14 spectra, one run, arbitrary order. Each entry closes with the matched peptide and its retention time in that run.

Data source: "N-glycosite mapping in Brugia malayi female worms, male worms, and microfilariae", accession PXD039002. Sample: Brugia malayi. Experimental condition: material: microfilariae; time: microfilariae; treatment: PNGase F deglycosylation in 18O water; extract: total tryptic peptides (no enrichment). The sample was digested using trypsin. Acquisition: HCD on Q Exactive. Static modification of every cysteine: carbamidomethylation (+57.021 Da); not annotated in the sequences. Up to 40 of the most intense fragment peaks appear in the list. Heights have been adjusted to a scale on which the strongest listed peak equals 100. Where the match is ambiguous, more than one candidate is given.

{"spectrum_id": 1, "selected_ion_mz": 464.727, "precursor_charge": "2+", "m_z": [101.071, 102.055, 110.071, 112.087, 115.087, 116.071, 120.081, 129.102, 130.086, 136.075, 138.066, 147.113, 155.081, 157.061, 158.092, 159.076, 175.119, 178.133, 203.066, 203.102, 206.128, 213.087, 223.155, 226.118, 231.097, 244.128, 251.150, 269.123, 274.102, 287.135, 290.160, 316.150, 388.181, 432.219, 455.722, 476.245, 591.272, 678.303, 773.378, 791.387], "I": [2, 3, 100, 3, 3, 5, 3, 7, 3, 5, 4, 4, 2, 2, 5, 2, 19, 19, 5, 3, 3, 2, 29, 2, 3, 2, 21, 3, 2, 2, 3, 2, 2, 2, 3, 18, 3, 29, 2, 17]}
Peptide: HLSDATER
Confidence in the match: very high
Fragment annotation:
  175.119 y1
  476.245 y4
  591.272 y5
  678.303 y6
  791.387 y7
  251.150 b2
  158.092 y1-NH3
  287.135 y2-NH3
  388.181 y3-NH3
  773.378 y7-H2O
  223.155 a2
  455.722 precursor-H2O 2+
  203.066 internal SD
  203.102 internal TE-CO
  213.087 internal TE-H2O
  231.097 internal TE
  274.102 internal SDA
  316.150 internal LSD
  102.055 imm. E
  110.071 imm. H
  112.087 imm. R-NH3
RT (min): 19.6

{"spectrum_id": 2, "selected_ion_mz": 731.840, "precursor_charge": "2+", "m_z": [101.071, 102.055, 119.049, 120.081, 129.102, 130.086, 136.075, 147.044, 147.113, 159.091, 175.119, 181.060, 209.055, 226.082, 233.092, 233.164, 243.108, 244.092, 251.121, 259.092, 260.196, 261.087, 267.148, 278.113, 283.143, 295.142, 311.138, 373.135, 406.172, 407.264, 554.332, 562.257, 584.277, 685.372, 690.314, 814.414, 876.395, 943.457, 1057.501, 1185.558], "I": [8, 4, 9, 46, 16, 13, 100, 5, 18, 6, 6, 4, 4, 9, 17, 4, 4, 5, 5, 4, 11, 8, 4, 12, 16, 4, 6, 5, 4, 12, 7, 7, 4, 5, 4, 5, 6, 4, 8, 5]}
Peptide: YNQNEEMFFLK
Confidence in the match: very high
Fragment annotation:
  147.113 y1
  260.196 y2
  407.264 y3
  554.332 y4
  685.372 y5
  814.414 y6
  943.457 y7
  1057.501 y8
  1185.558 y9
  278.113 b2
  406.172 b3
  129.102 y1-H2O
  130.086 y1-NH3
  584.277 y9-H2O 2+
  261.087 b2-NH3
  226.082 internal NE-H2O
  243.108 internal NQ
  244.092 internal NE
  259.092 internal EE
  267.148 internal FF-CO
  295.142 internal FF
  373.135 internal NEE
  101.071 imm. Q
  102.055 imm. E
  120.081 imm. F
  136.075 imm. Y
RT (min): 78.7

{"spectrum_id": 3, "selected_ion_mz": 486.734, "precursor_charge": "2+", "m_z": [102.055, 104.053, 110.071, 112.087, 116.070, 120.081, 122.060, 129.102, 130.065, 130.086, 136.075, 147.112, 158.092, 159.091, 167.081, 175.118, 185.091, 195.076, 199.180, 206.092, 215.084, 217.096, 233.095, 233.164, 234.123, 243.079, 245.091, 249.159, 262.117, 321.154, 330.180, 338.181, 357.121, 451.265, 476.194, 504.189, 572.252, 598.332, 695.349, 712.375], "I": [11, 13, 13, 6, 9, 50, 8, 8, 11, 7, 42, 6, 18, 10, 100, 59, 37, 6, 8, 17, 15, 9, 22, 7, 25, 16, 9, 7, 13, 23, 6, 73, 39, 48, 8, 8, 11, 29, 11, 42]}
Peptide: EMNFIYR
Confidence in the match: very high
Fragment annotation:
  175.118 y1
  338.181 y2
  451.265 y3
  598.332 y4
  712.375 y5
  158.092 y1-NH3
  321.154 y2-NH3
  695.349 y5-NH3
  243.079 b2-H2O
  357.121 b3-H2O
  504.189 b4-H2O
  102.055 a1
  233.095 a2
  234.123 internal NF-CO
  262.117 internal NF
  104.053 imm. M
  112.087 imm. R-NH3
  120.081 imm. F
  136.075 imm. Y
RT (min): 57.5

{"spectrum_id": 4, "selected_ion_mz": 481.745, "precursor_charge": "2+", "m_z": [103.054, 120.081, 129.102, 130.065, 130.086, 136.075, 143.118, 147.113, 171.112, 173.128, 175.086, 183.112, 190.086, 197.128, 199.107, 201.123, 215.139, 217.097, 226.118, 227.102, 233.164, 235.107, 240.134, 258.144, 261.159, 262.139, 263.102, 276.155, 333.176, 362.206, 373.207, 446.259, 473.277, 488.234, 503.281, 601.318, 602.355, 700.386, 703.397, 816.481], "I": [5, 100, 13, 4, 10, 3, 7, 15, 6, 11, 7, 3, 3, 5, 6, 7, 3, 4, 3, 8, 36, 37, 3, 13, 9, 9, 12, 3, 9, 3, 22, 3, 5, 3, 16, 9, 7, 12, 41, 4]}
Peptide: DFVLDPEK
Confidence in the match: very high
Fragment annotation:
  147.113 y1
  276.155 y2
  373.207 y3
  488.234 y4
  601.318 y5
  700.386 y6
  263.102 b2
  129.102 y1-H2O
  130.086 y1-NH3
  258.144 y2-H2O
  235.107 a2
  199.107 internal PE-CO
  227.102 internal PE
  120.081 imm. F
RT (min): 61.0

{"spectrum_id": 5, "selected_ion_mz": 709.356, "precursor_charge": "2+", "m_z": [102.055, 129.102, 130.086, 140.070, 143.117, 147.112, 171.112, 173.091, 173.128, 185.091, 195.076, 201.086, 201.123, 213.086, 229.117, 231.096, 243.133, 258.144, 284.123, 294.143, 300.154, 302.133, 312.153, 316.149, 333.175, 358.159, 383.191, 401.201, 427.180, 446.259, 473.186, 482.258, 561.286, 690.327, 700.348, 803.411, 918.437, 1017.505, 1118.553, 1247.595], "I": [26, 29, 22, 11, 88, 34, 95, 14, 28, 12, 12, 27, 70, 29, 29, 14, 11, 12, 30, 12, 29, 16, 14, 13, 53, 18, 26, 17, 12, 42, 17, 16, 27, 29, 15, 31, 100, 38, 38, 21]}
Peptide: VAETVDLEDIGEK
Confidence in the match: very high
Fragment annotation:
  147.112 y1
  333.175 y3
  446.259 y4
  561.286 y5
  690.327 y6
  803.411 y7
  918.437 y8
  1017.505 y9
  1118.553 y10
  1247.595 y11
  171.112 b2
  300.154 b3
  401.201 b4
  129.102 y1-H2O
  130.086 y1-NH3
  258.144 y2-H2O
  316.149 y3-NH3
  383.191 b4-H2O
  482.258 b5-H2O
  143.117 a2
  700.348 precursor-H2O 2+
  173.091 internal AE-CO
  173.128 internal TV-CO
  201.086 internal AE
  201.123 internal TV
  213.086 internal ET-H2O
  229.117 internal DL
  231.096 internal ET
  243.133 internal LE
  284.123 internal AET-H2O
  302.133 internal AET
  358.159 internal DLE
  473.186 internal DLED
  102.055 imm. E
RT (min): 65.5

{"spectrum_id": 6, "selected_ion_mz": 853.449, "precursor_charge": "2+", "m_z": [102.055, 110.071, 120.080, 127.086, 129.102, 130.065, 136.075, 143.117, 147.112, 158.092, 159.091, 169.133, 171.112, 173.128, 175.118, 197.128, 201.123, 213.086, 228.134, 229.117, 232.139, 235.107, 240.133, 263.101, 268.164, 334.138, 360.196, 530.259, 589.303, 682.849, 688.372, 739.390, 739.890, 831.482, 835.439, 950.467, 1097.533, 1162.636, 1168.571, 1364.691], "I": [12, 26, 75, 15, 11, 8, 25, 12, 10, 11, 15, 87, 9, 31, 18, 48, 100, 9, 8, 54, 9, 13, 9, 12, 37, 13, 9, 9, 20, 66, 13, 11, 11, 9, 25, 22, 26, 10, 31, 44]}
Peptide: DIIPVAFDFVTQQGR
Confidence in the match: very high
Fragment annotation:
  175.118 y1
  232.139 y2
  360.196 y3
  589.303 y5
  688.372 y6
  835.439 y7
  950.467 y8
  1097.533 y9
  1168.571 y10
  1364.691 y12
  682.849 y12 2+
  739.390 y13 2+
  229.117 b2
  158.092 y1-NH3
  201.123 a2
  143.117 internal VA-CO
  169.133 internal PV-CO
  171.112 internal VA
  197.128 internal PV
  235.107 internal FD-CO
  263.101 internal FD
  268.164 internal PVA
  334.138 internal AFD
  530.259 internal PVAFD
  120.080 imm. F
  739.890 y13 2+ 13C
RT (min): 125.4

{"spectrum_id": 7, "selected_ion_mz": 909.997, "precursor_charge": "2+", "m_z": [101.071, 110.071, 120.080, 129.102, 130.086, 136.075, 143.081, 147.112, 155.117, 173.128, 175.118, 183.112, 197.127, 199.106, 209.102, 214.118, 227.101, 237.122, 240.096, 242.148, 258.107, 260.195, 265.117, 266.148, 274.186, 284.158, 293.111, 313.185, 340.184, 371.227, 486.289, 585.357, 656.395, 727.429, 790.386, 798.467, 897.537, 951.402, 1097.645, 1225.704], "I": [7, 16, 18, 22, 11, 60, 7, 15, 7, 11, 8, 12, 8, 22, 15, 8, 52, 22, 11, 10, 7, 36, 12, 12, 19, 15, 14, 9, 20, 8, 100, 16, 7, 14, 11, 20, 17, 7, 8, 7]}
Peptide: LSTYEQSLVAAAVPELK
Confidence in the match: very high
Fragment annotation:
  147.112 y1
  260.195 y2
  486.289 y4
  585.357 y5
  656.395 y6
  727.429 y7
  798.467 y8
  897.537 y9
  1097.645 y11
  1225.704 y12
  129.102 y1-H2O
  130.086 y1-NH3
  371.227 y3-H2O
  183.112 b2-H2O
  284.158 b3-H2O
  173.128 a2
  143.081 internal AA
  197.127 internal VP
  199.106 internal PE-CO
  214.118 internal AAA
  227.101 internal PE
  237.122 internal TY-CO
  240.096 internal EQ-H2O
  242.148 internal VAA
  258.107 internal EQ
  265.117 internal TY
  293.111 internal YE
  313.185 internal VAAA
  340.184 internal PEL
  101.071 imm. Q
  136.075 imm. Y
RT (min): 103.3

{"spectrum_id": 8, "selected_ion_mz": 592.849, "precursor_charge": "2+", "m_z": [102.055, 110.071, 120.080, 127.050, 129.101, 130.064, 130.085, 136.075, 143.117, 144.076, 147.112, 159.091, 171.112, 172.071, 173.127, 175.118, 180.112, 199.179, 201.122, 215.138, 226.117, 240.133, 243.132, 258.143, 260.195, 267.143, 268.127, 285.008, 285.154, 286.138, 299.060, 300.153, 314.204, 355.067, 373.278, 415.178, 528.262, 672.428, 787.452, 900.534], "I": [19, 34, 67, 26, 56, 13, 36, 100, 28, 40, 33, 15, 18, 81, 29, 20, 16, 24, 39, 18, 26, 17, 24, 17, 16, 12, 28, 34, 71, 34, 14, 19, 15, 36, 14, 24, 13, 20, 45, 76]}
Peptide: NGLLDGLELIK
Confidence in the match: very high
Fragment annotation:
  147.112 y1
  260.195 y2
  373.278 y3
  672.428 y6
  787.452 y7
  900.534 y8
  172.071 b2
  285.154 b3
  129.101 y1-H2O
  130.085 y1-NH3
  267.143 b3-H2O
  268.127 b3-NH3
  144.076 a2
  286.138 internal LDG
  300.153 internal GLE
  415.178 internal DGLE
  102.055 imm. E
RT (min): 102.2

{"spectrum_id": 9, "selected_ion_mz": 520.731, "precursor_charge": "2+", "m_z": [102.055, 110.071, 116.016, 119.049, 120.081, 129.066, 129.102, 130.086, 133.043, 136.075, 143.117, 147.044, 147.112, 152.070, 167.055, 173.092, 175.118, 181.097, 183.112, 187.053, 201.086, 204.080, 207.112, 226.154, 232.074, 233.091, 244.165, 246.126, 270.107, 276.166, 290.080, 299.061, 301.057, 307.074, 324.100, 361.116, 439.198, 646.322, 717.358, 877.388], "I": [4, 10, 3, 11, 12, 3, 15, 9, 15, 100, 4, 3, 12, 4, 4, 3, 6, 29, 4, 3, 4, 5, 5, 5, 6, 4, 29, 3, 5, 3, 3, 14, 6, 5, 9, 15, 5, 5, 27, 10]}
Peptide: YCAECLPK
Confidence in the match: very high
Fragment annotation:
  147.112 y1
  244.165 y2
  646.322 y5
  717.358 y6
  877.388 y7
  439.198 y7 2+
  324.100 b2
  129.102 y1-H2O
  130.086 y1-NH3
  226.154 y2-H2O
  173.092 internal AE-CO
  201.086 internal AE
  204.080 internal CA-CO
  232.074 internal CA
  290.080 internal EC
  361.116 internal CAE
  102.055 imm. E
  133.043 imm. C(cam)
  136.075 imm. Y
RT (min): 38.8

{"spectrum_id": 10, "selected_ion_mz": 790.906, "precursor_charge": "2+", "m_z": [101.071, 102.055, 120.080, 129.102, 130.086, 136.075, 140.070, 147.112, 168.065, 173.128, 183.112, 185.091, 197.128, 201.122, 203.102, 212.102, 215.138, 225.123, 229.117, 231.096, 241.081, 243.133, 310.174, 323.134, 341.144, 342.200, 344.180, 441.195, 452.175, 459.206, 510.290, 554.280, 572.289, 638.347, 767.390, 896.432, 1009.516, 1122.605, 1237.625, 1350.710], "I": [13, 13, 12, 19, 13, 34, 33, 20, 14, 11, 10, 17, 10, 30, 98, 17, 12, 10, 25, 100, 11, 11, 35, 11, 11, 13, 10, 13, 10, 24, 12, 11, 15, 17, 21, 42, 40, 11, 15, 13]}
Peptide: TELDLLEEGATVYK
Confidence in the match: very high
Fragment annotation:
  147.112 y1
  310.174 y2
  510.290 y4
  638.347 y6
  767.390 y7
  896.432 y8
  1009.516 y9
  1122.605 y10
  1237.625 y11
  1350.710 y12
  231.096 b2
  344.180 b3
  459.206 b4
  572.289 b5
  129.102 y1-H2O
  130.086 y1-NH3
  441.195 b4-H2O
  554.280 b5-H2O
  203.102 a2
  173.128 internal TV-CO
  183.112 internal TV-H2O
  201.122 internal TV
  215.138 internal EL-CO
  225.123 internal EL-H2O
  229.117 internal LD
  243.133 internal EL
  342.200 internal LDL
  102.055 imm. E
  136.075 imm. Y
RT (min): 89.7

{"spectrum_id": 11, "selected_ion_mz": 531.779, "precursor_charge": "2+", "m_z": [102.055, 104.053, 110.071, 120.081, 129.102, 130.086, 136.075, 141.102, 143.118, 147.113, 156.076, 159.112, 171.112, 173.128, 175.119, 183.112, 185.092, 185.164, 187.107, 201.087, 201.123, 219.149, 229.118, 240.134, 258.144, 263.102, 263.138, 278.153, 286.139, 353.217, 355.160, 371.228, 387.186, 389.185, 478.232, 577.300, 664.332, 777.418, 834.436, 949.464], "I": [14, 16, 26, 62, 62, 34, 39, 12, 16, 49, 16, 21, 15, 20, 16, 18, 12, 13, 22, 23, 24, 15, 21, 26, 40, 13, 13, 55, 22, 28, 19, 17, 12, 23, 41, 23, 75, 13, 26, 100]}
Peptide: LDGLSVAEMK
Confidence in the match: very high
Fragment annotation:
  147.113 y1
  278.153 y2
  478.232 y4
  577.300 y5
  664.332 y6
  777.418 y7
  834.436 y8
  949.464 y9
  229.118 b2
  286.139 b3
  129.102 y1-H2O
  130.086 y1-NH3
  389.185 y3-H2O
  201.123 a2
  258.144 a3
  143.118 internal GL-CO
  159.112 internal SV-CO
  171.112 internal GL
  187.107 internal SV
  201.087 internal AE
  371.228 internal LSVA
  387.186 internal SVAE
  102.055 imm. E
  104.053 imm. M
RT (min): 59.4

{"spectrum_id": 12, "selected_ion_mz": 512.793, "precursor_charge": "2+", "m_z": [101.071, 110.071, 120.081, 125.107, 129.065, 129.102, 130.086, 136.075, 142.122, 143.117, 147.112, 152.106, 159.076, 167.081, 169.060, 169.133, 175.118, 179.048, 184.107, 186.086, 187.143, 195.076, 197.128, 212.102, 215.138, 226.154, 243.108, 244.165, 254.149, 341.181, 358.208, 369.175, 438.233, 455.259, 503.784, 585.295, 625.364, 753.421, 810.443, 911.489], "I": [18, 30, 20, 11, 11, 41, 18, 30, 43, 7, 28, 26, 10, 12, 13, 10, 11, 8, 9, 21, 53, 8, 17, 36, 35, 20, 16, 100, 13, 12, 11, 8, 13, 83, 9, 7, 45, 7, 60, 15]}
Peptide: LTGQGLPNPK
Confidence in the match: very high
Fragment annotation:
  147.112 y1
  244.165 y2
  358.208 y3
  455.259 y4
  625.364 y6
  753.421 y7
  810.443 y8
  911.489 y9
  215.138 b2
  129.102 y1-H2O
  130.086 y1-NH3
  226.154 y2-H2O
  341.181 y3-NH3
  438.233 y4-NH3
  197.128 b2-H2O
  254.149 b3-H2O
  187.143 a2
  503.784 precursor-H2O 2+
  159.076 internal TG
  184.107 internal PN-CO
  186.086 internal GQ
  212.102 internal PN
  243.108 internal GQG
  101.071 imm. Q
RT (min): 37.8

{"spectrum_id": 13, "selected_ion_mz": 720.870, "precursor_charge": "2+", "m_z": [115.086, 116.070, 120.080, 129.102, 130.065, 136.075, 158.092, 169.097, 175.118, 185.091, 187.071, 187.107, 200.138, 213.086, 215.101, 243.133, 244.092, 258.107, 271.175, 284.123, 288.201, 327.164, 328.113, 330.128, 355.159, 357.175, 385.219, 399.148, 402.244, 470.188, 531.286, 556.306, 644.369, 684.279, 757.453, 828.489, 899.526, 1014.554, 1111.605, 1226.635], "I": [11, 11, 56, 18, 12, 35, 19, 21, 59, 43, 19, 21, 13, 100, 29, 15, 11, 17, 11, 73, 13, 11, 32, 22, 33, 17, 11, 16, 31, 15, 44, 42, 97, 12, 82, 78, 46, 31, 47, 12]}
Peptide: VDDPDAAILENLR
Confidence in the match: very high
Fragment annotation:
  175.118 y1
  288.201 y2
  402.244 y3
  531.286 y4
  644.369 y5
  757.453 y6
  828.489 y7
  899.526 y8
  1014.554 y9
  1111.605 y10
  556.306 y10 2+
  1226.635 y11
  215.101 b2
  330.128 b3
  684.279 b7
  158.092 y1-NH3
  271.175 y2-NH3
  385.219 y3-NH3
  187.107 a2
  185.091 internal DP-CO
  187.071 internal DA
  213.086 internal DP
  243.133 internal LE
  244.092 internal EN
  258.107 internal DAA
  284.123 internal PDA
  328.113 internal DDP
  355.159 internal PDAA
  357.175 internal LEN
  399.148 internal DPDA
RT (min): 86.6

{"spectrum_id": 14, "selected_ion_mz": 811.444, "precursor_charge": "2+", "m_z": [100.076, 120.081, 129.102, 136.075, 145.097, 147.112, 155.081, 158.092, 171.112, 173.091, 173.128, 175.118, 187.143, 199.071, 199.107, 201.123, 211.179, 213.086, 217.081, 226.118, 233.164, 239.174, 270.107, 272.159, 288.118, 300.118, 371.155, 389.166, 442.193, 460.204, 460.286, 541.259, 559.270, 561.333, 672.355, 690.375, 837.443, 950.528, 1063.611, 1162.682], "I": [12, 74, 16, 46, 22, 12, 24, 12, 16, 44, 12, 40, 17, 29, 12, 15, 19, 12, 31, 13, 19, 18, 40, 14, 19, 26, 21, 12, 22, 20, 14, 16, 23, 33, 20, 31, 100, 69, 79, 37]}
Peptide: ATDTAVLLFETATLR
Confidence in the match: very high
Fragment annotation:
  175.118 y1
  460.286 y4
  561.333 y5
  690.375 y6
  837.443 y7
  950.528 y8
  1063.611 y9
  1162.682 y10
  173.091 b2
  288.118 b3
  389.166 b4
  460.204 b5
  559.270 b6
  672.355 b7
  158.092 y1-NH3
  155.081 b2-H2O
  270.107 b3-H2O
  371.155 b4-H2O
  442.193 b5-H2O
  541.259 b6-H2O
  145.097 a2
  171.112 internal AV
  199.071 internal TD-H2O
  217.081 internal TD
  272.159 internal TAV
  120.081 imm. F
RT (min): 119.6